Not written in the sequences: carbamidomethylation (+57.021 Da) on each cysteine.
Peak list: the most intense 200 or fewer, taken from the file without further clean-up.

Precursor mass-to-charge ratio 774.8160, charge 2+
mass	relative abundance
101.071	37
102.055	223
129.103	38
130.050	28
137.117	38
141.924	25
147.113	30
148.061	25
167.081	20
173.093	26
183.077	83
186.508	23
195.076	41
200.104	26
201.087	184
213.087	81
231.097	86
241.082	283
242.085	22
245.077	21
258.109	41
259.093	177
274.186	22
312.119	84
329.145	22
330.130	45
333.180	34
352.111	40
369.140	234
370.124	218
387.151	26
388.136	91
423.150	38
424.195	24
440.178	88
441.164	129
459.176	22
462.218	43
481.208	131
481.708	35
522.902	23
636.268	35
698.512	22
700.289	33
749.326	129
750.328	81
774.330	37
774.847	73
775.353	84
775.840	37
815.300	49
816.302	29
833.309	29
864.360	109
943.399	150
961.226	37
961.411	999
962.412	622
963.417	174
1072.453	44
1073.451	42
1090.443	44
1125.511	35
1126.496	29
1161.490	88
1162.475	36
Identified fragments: y1 +K (147.113), y3 +AD (333.180), y4 +E (462.218), y7 +GTE (749.326), y8 +D (864.360), y9 +P (961.411), y9^2 (481.208), y10 +E (1090.443), y11 +A (1161.490), b2 +EE (259.093), b3 +Q[Deamidated] (388.136), b4 +A (459.176), y1-18 (129.103), y9-18 (943.399), y10-18 (1072.453), b2-18 (241.082), b3-18 (370.124), b4-18 (441.164), a1 (102.055), a2 (231.097), internal-Q[Deamidated]A-28 (173.093), internal-Q[Deamidated]A (201.087), internal-PD (213.087), internal-EQ[Deamidated]A-18 (312.119), internal-EQ[Deamidated]A (330.130), b2-18 isotope (242.085), y9^2 isotope (481.708), y7 isotope (750.328), y9 isotope (962.412), y9 2nd isotope (963.417), y10-18 isotope (1073.451)
Ranking:
* EEQ[Deamidated]AEPDGTEEADK: likely
* EEQAEPDGTEEADK isolated at M+1: long shot
Protein match: Myosin-7 (MYH7, P12883)

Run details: Sample origin: Homo sapiens. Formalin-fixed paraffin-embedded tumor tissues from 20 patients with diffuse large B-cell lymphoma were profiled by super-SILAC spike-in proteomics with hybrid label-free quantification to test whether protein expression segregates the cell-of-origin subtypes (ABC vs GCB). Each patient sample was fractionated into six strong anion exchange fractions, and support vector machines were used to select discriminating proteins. Conditions of this sample: material: formalin-fixed paraffin-embedded tumor tissue; clinical group: diffuse large B-cell lymphoma; mixed: patient tumor and super-SILAC cell line standard; extract: tryptic peptides, strong anion exchange fractionation. Cleavage enzyme: trypsin. Fragmented by HCD.